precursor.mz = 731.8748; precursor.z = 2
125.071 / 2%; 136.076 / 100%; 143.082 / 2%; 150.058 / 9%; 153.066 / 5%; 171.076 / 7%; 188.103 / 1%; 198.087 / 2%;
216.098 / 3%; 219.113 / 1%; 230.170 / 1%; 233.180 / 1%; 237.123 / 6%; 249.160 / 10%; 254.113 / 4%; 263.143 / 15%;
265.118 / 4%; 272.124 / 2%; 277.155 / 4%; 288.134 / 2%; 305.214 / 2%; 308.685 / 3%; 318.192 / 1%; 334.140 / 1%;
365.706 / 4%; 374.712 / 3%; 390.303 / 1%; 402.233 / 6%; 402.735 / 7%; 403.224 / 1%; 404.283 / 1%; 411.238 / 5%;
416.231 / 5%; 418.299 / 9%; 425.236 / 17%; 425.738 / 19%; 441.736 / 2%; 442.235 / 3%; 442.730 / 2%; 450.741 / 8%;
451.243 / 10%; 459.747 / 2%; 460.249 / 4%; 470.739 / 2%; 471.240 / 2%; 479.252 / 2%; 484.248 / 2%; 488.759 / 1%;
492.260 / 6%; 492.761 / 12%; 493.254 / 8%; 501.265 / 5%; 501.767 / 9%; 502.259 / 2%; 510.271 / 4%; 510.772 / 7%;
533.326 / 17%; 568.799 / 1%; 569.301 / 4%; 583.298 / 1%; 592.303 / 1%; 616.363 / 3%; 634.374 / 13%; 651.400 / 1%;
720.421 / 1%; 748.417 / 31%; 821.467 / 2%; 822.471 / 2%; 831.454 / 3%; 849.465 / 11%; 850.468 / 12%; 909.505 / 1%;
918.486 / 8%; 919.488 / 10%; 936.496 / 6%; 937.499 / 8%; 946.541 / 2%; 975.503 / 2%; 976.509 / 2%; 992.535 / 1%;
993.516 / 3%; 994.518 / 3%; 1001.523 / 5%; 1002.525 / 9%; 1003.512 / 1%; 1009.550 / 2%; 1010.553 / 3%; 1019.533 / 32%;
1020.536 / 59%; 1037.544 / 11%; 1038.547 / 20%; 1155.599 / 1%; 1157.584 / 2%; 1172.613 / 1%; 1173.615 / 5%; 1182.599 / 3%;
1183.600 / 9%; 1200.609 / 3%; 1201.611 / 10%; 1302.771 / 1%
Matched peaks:
150.058 → y1 +M
263.143 → y2 +L
418.299 → b1 +(+304.21)-L
533.326 → b2 +D
634.374 → b3 +T
748.417 → b4 +N
849.465 → b5 +T
936.496 → b6 +S
1037.544 → b7 +T
1200.609 → b8 +Y
616.363 → b3-H2O
831.454 → b5-H2O
918.486 → b6-H2O
1019.533 → b7-H2O
1182.599 → b8-H2O
390.303 → a1
720.421 → a4
821.467 → a5
1009.550 → a7
1172.613 → a8
188.103 → internal-TN-CO
198.087 → internal-TN-H2O
216.098 → internal-TN
237.123 → internal-TY-CO
249.160 → internal-YL-CO
265.118 → internal-TY
277.155 → internal-YL
136.076 → imm(Y)
305.214 → tag ion
850.468 → b5 iso1
Ranking:
1. (+304.21)-LDTNTSTYLM (confidence 99%)
Modified residues: a TMTpro tag on the N-terminus | Formula: C57[13C]7H104N12[15N]2O22S | Error: +0.3 ppm | Share of listed intensity explained: 47% | Bond coverage: 9 of 9 | From protein: Dihydropyrimidinase-related protein 5 (Dpysl5, Q9EQF6) | Peptide ends: one end was not made by the enzyme

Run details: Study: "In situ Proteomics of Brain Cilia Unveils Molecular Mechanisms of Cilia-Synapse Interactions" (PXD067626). Source species: Mus musculus. Proteins were digested with trypsin. Spectra were acquired by HCD fragmentation.